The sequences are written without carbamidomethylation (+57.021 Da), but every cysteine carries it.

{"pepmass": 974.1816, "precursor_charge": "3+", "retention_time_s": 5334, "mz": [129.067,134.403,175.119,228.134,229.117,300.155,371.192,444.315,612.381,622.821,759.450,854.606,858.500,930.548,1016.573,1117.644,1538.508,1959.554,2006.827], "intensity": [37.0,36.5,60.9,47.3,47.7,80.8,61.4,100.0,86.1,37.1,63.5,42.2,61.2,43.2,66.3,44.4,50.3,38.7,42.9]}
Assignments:
m/z 175.119: y1
m/z 228.134: NL internal
m/z 229.117: b2
m/z 300.155: b3
m/z 371.192: b4
m/z 612.381: y5
m/z 759.450: y6
m/z 1117.644: y10
Candidates, best first:
1. IDAAIMAENTANLFTLNTSAVFPNIIR	good, 90%
Modified residues: none; Precursor error: +2.2 ppm; Backbone bonds with an ion: 7 of 26; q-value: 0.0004; Precursor neutral mass: 2919.523 Da; Residues the ladder does not order: I1-D2, I5-N17, T18-V21, P23-I26

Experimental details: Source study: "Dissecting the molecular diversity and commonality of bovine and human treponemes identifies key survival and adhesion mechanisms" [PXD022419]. Experimental condition: material: cell pellet. The enzyme used for digestion was trypsin. Instrument of acquisition: Q Exactive.